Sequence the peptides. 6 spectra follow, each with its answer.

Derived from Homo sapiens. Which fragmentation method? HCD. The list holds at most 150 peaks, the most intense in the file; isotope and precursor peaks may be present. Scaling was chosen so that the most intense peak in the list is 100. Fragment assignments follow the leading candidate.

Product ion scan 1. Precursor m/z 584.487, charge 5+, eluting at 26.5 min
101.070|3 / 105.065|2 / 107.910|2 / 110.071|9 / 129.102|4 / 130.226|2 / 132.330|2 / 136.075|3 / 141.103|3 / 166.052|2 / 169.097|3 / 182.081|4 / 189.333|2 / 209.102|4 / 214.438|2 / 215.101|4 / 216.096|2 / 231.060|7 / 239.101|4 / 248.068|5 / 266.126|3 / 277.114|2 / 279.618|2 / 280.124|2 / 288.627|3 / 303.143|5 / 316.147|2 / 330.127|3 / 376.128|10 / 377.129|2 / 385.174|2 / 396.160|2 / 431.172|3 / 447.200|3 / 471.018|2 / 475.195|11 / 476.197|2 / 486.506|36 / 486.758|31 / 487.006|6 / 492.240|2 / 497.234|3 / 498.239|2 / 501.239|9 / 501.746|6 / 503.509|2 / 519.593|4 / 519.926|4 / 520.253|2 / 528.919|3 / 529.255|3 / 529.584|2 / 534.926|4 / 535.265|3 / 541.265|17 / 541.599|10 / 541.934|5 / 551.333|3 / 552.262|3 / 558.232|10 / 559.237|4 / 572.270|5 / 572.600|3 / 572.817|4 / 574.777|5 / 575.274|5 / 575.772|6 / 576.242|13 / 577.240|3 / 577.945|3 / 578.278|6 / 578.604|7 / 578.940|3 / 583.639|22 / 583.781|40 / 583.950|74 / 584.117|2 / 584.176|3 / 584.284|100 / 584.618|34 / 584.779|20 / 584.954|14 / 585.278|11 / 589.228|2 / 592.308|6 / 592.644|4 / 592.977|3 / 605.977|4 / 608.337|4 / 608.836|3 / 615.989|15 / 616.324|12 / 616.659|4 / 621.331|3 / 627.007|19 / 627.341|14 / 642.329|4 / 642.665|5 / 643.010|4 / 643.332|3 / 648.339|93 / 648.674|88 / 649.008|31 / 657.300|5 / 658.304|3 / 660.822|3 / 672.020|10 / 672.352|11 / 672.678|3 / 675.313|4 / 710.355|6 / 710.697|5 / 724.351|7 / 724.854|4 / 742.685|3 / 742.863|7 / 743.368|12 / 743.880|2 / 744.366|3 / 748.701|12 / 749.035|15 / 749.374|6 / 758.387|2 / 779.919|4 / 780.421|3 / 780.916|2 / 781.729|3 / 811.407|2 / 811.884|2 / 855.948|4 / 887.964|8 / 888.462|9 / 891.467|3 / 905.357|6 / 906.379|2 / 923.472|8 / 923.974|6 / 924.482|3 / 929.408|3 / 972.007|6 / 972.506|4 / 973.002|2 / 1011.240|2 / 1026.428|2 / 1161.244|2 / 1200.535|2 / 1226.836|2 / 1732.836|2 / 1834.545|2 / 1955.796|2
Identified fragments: 572.817 = y9^2, 608.337 = y10^2, 779.919 = y13^2, 887.964 = y15^2, 592.308 = y15^3, 923.472 = y16^2, 615.989 = y16^3, 972.007 = y17^2, 648.339 = y17^3, 672.020 = y18^3, 710.355 = y19^3, 748.701 = y20^3, 781.729 = y21^3, 248.068 = b2, 376.128 = b3, 475.195 = b4, 576.242 = b5, 675.313 = b6, 905.357 = b8, 129.102 = y1-H2O, 558.232 = b5-H2O, 657.300 = b6-H2O, 447.200 = a4, 141.103 = internal-AP-CO, 169.097 = internal-AP, 215.101 = internal-VD, 216.096 = internal-NT, 231.060 = internal-DD, 316.147 = internal-TVD, 330.127 = internal-VDD, 431.172 = internal-TVDD, 101.070 = imm(Q), 377.129 = b3 13C, 476.197 = b4 13C, 559.237 = b5-H2O 13C, 577.240 = b5 13C, 592.644 = y15^3 13C, 592.977 = y15^3 13C2, 608.836 = y10^2 13C, 616.324 = y16^3 13C, 616.659 = y16^3 13C2, 648.674 = y17^3 13C, 649.008 = y17^3 13C2, 658.304 = b6-H2O 13C, 672.352 = y18^3 13C, 749.035 = y20^3 13C, 749.374 = y20^3 13C2, 780.421 = y13^2 13C, 780.916 = y13^2 13C2, 888.462 = y15^2 13C, 923.974 = y16^2 13C, 924.482 = y16^2 13C2, 972.506 = y17^2 13C, 973.002 = y17^2 13C2
Sequences that fit:
1. SC(+57.02)QVTVDDAPASENTKAPEM(+15.99)KSRRPK (confidence 0.99)

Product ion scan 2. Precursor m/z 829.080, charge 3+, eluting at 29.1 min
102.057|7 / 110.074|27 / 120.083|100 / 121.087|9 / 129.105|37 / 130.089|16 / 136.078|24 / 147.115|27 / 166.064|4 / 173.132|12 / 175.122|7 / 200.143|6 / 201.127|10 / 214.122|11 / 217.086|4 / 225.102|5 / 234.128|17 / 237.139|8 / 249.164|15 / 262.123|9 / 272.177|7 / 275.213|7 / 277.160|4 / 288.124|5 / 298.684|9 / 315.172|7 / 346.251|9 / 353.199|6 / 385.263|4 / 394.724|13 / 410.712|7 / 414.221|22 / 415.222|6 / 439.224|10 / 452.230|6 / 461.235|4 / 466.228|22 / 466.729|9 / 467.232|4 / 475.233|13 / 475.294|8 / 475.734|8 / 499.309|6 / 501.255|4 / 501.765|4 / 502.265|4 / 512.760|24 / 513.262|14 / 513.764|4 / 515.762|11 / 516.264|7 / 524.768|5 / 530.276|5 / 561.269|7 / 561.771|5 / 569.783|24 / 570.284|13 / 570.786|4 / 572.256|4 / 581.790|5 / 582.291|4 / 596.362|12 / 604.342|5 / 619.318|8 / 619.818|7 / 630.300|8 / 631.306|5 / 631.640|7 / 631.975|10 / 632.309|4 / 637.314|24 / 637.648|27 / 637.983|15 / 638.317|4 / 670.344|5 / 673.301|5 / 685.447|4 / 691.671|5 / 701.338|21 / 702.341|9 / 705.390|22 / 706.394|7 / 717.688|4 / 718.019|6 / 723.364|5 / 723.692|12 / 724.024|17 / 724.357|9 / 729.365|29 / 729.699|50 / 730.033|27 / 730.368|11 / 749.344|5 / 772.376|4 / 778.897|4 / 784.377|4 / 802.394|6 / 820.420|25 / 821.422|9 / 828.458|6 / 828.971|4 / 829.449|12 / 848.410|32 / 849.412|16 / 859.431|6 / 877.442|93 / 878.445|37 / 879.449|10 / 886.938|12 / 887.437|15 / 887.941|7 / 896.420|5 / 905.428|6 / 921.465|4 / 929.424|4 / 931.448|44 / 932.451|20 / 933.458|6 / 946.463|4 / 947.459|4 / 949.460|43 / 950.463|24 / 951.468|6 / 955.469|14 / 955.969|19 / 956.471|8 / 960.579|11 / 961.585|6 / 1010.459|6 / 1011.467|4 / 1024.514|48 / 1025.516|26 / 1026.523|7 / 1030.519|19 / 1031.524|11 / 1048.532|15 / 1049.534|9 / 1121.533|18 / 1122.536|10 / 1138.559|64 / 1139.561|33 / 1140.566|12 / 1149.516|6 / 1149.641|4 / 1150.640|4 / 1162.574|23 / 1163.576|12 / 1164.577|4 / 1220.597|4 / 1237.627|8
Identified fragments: 147.115 = y1, 275.213 = y2, 346.251 = y3, 475.294 = y4, 604.342 = y5, 705.390 = y6, 353.199 = y6^2, 820.420 = y7, 410.712 = y7^2, 877.442 = y8, 439.224 = y8^2, 1024.514 = y9, 512.760 = y9^2, 1138.559 = y10, 569.783 = y10^2, 1237.627 = y11, 619.318 = y11^2, 778.897 = y14^2, 886.938 = y16^2, 955.469 = y17^2, 691.671 = y18^3, 729.365 = y19^3, 129.105 = y1-H2O, 130.089 = y1-NH3, 859.431 = y8-H2O, 1121.533 = y10-NH3, 561.269 = y10-NH3^2, 1220.597 = y11-NH3, 946.463 = y17-H2O^2, 173.132 = internal-TV-CO, 200.143 = internal-AK, 201.127 = internal-TV, 214.122 = internal-VN, 217.086 = internal-SE, 225.102 = internal-HS, 234.128 = internal-NF-CO, 249.164 = internal-LY-CO, 262.123 = internal-NF, 277.160 = internal-LY, 288.124 = internal-SEA, 315.172 = internal-TVN, 414.221 = internal-LYH, 501.255 = internal-LYHS, 102.057 = imm(E), 110.074 = imm(H), 120.083 = imm(F), 136.078 = imm(Y), 121.087 = imm(F) 13C, 415.222 = internal-LYH 13C, 513.262 = y9^2 13C, 513.764 = y9^2 13C2, 561.771 = y10-NH3^2 13C, 570.284 = y10^2 13C, 570.786 = y10^2 13C2, 619.818 = y11^2 13C, 706.394 = y6 13C, 729.699 = y19^3 13C, 730.033 = y19^3 13C2, 730.368 = y19^3 13C3, 821.422 = y7 13C, 878.445 = y8 13C, 879.449 = y8 13C2, 887.437 = y16^2 13C, 887.941 = y16^2 13C2, 955.969 = y17^2 13C, 956.471 = y17^2 13C2, 1025.516 = y9 13C, 1026.523 = y9 13C2, 1122.536 = y10-NH3 13C, 1139.561 = y10 13C, 1140.566 = y10 13C2
Sequences that fit:
1. (+43.01)-KKLYHSEAFTVNFGDTEEAKK (confidence 0.98)

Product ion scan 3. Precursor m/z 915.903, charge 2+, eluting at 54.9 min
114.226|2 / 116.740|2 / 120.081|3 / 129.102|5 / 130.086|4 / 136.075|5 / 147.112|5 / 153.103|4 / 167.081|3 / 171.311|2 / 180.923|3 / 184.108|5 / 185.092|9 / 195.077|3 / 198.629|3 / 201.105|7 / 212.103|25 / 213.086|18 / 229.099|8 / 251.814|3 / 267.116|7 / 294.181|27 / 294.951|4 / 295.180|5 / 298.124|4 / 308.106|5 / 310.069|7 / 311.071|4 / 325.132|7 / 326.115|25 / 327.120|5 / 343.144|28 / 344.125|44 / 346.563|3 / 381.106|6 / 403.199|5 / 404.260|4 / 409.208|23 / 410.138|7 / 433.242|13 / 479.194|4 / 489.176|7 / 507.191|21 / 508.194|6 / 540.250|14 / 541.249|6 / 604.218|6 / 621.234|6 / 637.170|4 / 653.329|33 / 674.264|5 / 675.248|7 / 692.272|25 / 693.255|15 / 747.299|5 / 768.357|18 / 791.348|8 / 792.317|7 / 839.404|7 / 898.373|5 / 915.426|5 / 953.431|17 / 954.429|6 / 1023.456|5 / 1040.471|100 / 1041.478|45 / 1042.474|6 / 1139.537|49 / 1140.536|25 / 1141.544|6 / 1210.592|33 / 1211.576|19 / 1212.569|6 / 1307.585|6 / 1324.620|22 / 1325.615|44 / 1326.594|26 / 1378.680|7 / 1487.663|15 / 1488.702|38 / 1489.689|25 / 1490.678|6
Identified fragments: 147.112 = y1, 294.181 = y2, 409.208 = y3, 540.250 = y4, 653.329 = y5, 768.357 = y6, 839.404 = y7, 953.431 = y8, 1040.471 = y9, 1139.537 = y10, 1210.592 = y11, 1324.620 = y12, 1487.663 = y13, 213.086 = b2, 344.125 = b3, 507.191 = b4, 621.234 = b5, 692.272 = b6, 791.348 = b7, 129.102 = y1-H2O, 130.086 = y1-NH3, 1023.456 = y9-NH3, 1307.585 = y12-NH3, 195.077 = b2-H2O, 326.115 = b3-H2O, 489.176 = b4-H2O, 604.218 = b5-NH3, 674.264 = b6-H2O, 675.248 = b6-NH3, 185.092 = a2, 479.194 = a4, 201.105 = internal-PM-CO, 229.099 = internal-PM, 120.081 = imm(F), 136.075 = imm(Y), 327.120 = b3-H2O 13C, 508.194 = b4 13C, 541.249 = y4 13C, 954.429 = y8 13C, 1041.478 = y9 13C, 1042.474 = y9 13C2, 1140.536 = y10 13C, 1141.544 = y10 13C2
Sequences that fit:
1. N(+0.98)PMYNAVSNADLMDFK (confidence 0.99)

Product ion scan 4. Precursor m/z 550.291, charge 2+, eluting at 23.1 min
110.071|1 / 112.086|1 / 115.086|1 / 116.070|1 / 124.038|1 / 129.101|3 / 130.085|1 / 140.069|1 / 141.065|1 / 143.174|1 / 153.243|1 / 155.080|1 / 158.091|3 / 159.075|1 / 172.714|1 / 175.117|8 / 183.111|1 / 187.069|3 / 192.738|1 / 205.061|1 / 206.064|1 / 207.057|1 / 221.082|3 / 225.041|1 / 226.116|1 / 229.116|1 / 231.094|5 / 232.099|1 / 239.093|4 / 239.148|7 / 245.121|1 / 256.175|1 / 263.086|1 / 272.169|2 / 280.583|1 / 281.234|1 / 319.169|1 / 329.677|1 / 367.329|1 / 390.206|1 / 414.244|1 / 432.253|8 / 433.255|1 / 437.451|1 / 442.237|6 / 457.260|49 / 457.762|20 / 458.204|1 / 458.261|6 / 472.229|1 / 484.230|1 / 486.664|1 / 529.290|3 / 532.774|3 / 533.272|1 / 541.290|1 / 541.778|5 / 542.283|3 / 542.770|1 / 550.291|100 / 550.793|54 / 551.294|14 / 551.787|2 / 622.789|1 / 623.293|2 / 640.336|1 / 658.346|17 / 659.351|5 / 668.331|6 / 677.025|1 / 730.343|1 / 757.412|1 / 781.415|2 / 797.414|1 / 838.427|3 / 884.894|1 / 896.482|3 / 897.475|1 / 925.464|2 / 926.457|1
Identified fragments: 175.117 = y1, 319.169 = y3, 432.253 = y4, 658.346 = y6, 329.677 = y6^2, 457.260 = y8^2, 187.069 = b2, 442.237 = b4, 668.331 = b6, 781.415 = b7, 838.427 = b8, 925.464 = b9, 158.091 = y1-NH3, 245.121 = y2-NH3, 414.244 = y4-H2O, 640.336 = y6-H2O, 797.414 = y7-NH3, 896.482 = y8-NH3, 159.075 = a2, 897.475 = a9, 541.290 = precursor-H2O^2, 541.778 = precursor-NH3^2, 550.291 = precursor^2, 229.116 = internal-EV, 256.175 = internal-VR, 112.086 = imm(R-NH3), 433.255 = y4 13C, 457.762 = y8^2 13C, 458.261 = y8^2 13C2, 542.283 = precursor-NH3^2 13C, 550.793 = precursor^2 13C, 551.294 = precursor^2 13C2, 659.351 = y6 13C
Sequences that fit:
1. GEVRPELGSR (confidence 0.85)
2. WRVEAWPR (confidence 0.10)

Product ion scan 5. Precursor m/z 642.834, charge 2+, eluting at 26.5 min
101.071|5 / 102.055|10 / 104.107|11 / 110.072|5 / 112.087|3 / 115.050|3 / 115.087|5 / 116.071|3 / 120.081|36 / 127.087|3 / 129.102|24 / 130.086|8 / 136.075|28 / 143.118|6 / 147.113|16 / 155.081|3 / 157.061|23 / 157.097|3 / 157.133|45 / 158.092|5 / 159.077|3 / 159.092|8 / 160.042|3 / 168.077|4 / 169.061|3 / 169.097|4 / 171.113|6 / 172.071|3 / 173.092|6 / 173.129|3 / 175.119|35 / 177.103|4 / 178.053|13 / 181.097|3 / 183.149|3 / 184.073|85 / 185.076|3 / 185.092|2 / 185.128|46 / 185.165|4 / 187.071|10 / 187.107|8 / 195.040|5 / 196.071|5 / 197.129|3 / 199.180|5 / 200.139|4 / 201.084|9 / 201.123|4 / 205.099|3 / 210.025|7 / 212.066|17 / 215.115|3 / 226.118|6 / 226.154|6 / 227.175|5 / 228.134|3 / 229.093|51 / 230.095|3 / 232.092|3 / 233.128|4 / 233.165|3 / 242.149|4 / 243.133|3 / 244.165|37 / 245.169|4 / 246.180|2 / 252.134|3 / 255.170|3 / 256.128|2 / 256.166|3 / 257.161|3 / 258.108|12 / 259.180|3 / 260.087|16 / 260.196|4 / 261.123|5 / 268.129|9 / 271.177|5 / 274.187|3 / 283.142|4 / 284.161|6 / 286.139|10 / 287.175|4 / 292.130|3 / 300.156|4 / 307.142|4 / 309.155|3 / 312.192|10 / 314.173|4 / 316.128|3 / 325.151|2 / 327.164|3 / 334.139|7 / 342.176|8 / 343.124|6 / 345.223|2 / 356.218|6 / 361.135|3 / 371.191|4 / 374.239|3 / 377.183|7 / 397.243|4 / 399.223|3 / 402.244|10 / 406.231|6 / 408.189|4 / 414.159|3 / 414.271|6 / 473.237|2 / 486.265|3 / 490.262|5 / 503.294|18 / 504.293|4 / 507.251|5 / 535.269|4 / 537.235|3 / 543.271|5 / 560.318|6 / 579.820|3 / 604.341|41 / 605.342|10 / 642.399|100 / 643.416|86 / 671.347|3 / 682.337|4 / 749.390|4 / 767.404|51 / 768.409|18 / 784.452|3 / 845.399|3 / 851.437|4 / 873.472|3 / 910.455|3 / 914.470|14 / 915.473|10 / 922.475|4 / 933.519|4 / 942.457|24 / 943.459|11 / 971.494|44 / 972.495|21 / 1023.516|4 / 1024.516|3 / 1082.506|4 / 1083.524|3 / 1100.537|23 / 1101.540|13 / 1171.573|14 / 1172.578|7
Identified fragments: 175.119 = y1, 274.187 = y2, 345.223 = y3, 402.244 = y4, 503.294 = y5, 604.341 = y6, 767.404 = y7, 914.470 = y8, 971.494 = y9, 1100.537 = y10, 1171.573 = y11, 185.128 = b2, 314.173 = b3, 371.191 = b4, 158.092 = y1-NH3, 257.161 = y2-NH3, 486.265 = y5-NH3, 749.390 = y7-H2O, 157.133 = a2, 228.134 = internal-GAV, 258.108 = internal-AEG, 316.128 = internal-EGF-H2O, 334.139 = internal-EGF, 102.055 = imm(E), 112.087 = imm(R-NH3), 120.081 = imm(F), 136.075 = imm(Y), 504.293 = y5 13C, 605.342 = y6 13C, 768.409 = y7 13C, 915.473 = y8 13C, 972.495 = y9 13C, 1101.540 = y10 13C, 1172.578 = y11 13C
Sequences that fit:
1. LAEGFYTTGAVR (confidence 0.99)

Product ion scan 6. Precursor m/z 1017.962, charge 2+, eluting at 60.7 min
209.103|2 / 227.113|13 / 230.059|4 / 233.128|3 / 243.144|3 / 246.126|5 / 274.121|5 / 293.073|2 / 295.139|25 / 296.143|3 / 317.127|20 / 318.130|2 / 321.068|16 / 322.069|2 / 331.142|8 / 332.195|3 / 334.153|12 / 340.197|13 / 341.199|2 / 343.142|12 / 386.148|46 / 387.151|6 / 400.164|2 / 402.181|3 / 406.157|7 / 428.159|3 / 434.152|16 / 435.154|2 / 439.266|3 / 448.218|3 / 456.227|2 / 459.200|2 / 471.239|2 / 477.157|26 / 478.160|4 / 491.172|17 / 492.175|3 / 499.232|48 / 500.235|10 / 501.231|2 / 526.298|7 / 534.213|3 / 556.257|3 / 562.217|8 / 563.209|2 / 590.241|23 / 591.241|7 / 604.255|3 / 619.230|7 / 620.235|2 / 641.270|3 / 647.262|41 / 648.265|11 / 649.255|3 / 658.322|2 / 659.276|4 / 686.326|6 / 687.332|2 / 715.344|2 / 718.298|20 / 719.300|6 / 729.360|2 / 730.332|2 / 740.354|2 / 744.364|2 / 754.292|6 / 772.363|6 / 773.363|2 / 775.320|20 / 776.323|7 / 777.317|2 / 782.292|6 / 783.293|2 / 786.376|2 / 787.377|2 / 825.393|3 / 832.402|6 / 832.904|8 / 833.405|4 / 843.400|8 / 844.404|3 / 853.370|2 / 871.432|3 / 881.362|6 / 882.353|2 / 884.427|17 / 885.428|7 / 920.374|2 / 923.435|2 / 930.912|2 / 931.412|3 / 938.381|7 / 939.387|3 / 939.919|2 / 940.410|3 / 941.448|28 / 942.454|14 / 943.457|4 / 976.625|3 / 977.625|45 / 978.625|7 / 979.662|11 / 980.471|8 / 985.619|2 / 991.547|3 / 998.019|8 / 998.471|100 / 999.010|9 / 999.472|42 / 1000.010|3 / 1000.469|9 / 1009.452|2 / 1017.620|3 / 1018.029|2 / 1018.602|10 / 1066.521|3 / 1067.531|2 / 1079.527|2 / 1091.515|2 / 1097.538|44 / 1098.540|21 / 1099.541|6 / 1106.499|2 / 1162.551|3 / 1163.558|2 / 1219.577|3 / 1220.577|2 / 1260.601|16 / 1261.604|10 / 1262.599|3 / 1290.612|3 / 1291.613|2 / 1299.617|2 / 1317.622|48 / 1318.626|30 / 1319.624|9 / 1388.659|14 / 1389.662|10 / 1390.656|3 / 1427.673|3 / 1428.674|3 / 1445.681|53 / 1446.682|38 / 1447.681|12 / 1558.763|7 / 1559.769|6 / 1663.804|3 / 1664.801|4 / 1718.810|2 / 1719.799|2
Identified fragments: 227.113 = y2, 340.197 = y3, 439.266 = y4, 526.298 = y5, 686.326 = y6, 884.427 = y8, 941.448 = y9, 998.471 = y10, 1097.538 = y11, 1260.601 = y12, 1317.622 = y13, 1388.659 = y14, 1445.681 = y15, 1558.763 = y16, 939.919 = y18^2, 317.127 = b2, 477.157 = b3, 590.241 = b4, 647.262 = b5, 718.298 = b6, 775.320 = b7, 938.381 = b8, 209.103 = y2-H2O, 923.435 = y9-H2O, 1079.527 = y11-H2O, 1299.617 = y13-H2O, 1427.673 = y15-H2O, 930.912 = y18-H2O^2, 920.374 = b8-H2O, 1009.452 = precursor-NH3^2, 246.126 = internal-C(+57.02)I-CO, 274.121 = internal-C(+57.02)I, 293.073 = internal-C(+57.02)C(+57.02)-CO, 321.068 = internal-C(+57.02)C(+57.02), 331.142 = internal-C(+57.02)IG, 402.181 = internal-C(+57.02)IGA, 434.152 = internal-C(+57.02)C(+57.02)I, 491.172 = internal-C(+57.02)C(+57.02)IG, 658.322 = internal-PTC(+57.02)SVI, 318.130 = b2 13C, 322.069 = internal-C(+57.02)C(+57.02) 13C, 341.199 = y3 13C, 435.154 = internal-C(+57.02)C(+57.02)I 13C, 478.160 = b3 13C, 492.175 = internal-C(+57.02)C(+57.02)IG 13C, 591.241 = b4 13C, 648.265 = b5 13C, 687.332 = y6 13C, 719.300 = b6 13C, 776.323 = b7 13C, 885.428 = y8 13C, 931.412 = y18-H2O^2 13C, 939.387 = b8 13C, 942.454 = y9 13C, 943.457 = y9 13C2, 999.472 = y10 13C, 1000.469 = y10 13C2, 1098.540 = y11 13C, 1099.541 = y11 13C2, 1261.604 = y12 13C, 1262.599 = y12 13C2, 1318.626 = y13 13C, 1319.624 = y13 13C2, 1389.662 = y14 13C, 1390.656 = y14 13C2, 1428.674 = y15-H2O 13C, 1446.682 = y15 13C, 1447.681 = y15 13C2, 1559.769 = y16 13C
Sequences that fit:
1. (+43.01)-IC(+57.02)C(+57.02)IGAGYVGGPTC(+57.02)SVIAH (confidence 0.99)